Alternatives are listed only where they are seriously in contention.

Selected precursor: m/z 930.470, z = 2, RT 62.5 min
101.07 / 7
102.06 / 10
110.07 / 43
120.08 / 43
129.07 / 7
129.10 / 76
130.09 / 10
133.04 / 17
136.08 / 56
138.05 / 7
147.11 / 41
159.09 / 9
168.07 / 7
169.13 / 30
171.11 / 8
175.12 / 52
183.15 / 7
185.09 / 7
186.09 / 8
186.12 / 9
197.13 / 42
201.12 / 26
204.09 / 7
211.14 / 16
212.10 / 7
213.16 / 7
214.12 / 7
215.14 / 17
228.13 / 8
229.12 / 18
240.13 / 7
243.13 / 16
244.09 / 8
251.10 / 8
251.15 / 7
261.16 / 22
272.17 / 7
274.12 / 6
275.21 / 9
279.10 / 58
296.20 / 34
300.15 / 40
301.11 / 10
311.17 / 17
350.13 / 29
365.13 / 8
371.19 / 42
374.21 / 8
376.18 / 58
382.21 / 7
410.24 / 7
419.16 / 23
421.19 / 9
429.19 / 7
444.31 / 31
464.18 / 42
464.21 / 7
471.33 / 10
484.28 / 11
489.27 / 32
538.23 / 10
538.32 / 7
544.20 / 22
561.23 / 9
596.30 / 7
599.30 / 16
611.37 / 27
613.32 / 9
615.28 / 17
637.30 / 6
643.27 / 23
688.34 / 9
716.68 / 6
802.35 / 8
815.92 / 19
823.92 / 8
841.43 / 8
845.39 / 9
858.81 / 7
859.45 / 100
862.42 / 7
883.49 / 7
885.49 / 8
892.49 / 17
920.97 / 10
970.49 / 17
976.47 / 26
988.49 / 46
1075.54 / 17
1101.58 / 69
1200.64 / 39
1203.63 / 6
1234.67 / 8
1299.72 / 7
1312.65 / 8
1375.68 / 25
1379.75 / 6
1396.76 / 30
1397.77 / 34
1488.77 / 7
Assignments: {"y1 +K": 147.11, "y3 +GG": 261.16, "y4 +N[+0.9840]": 376.18, "y5 +L": 489.27, "y9": 859.45, "y10 +E": 988.49, "y11 +I": 1101.58, "y12 +V": 1200.64, "y13 +V": 1299.72, "y14 +P": 1396.76, "b2 +YD": 279.10, "b3 +A": 350.13, "b4 +N": 464.18, "b5 +P": 561.23, "y1-H2O": 129.10, "y1-NH3": 130.09, "y2-H2O": 186.12, "y9-H2O": 841.43, "y10-H2O": 970.49, "y14-NH3": 1379.75, "b5-NH3": 544.20, "b6-NH3": 643.27, "a2": 251.10, "internal PVV": 296.20, "internal DAN": 301.11, "internal NPV": 311.17, "internal PSSV": 371.19, "internal NPVV": 410.24, "internal PSSVL": 484.28, "internal PVVIE": 538.32, "internal PSSVLN[+0.9840]": 599.30, "imm E": 102.06, "imm Y": 136.08, "y14 isotope": 1397.77}
Best candidate: YDANPVVIEPSSVLN[+0.9840]GGK
Match probability: 99%
Other candidates: nothing close
Mods: deamidation on N15 | Bonds covered: 12 of 17 | Taxon: Homo sapiens

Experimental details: The origin of the sample is Homo sapiens. Sample conditions: material: kidney tissue; method: LC-MS/MS, Q Exactive HF. Protein digestion was performed with trypsin. Fragmentation = HCD.